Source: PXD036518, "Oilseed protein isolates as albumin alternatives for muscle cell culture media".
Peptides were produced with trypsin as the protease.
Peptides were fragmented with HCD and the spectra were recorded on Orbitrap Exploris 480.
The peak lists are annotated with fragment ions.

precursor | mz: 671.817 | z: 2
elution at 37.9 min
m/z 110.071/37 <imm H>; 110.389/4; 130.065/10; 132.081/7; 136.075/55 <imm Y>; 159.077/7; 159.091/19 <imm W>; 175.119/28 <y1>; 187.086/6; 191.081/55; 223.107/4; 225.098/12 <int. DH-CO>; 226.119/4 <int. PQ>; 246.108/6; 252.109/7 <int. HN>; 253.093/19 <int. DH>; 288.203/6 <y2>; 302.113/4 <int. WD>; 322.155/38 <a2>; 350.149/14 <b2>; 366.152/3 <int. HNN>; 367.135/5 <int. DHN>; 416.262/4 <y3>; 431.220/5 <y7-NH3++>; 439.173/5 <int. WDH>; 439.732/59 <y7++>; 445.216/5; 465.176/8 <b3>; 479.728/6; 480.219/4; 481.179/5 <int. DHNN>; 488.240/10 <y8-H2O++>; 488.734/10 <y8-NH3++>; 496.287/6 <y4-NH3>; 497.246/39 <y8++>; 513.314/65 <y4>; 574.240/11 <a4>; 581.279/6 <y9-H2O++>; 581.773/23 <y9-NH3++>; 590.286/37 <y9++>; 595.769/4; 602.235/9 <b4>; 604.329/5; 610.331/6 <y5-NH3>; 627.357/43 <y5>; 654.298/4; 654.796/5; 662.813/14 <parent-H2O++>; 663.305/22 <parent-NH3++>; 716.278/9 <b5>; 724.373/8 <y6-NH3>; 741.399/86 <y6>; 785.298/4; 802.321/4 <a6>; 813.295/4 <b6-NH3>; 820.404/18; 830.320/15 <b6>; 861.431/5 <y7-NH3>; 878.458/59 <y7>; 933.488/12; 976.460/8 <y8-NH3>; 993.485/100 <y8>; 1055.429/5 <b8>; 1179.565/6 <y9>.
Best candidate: YWDHNNPQIR
Confidence: almost certain, 99%
Close rivals: none
Theoretical neutral mass: 1341.6214 Da
Measured neutral mass: 1341.619 Da
Peptide ends: one end was not made by the enzyme
Residues whose order the peaks leave open: none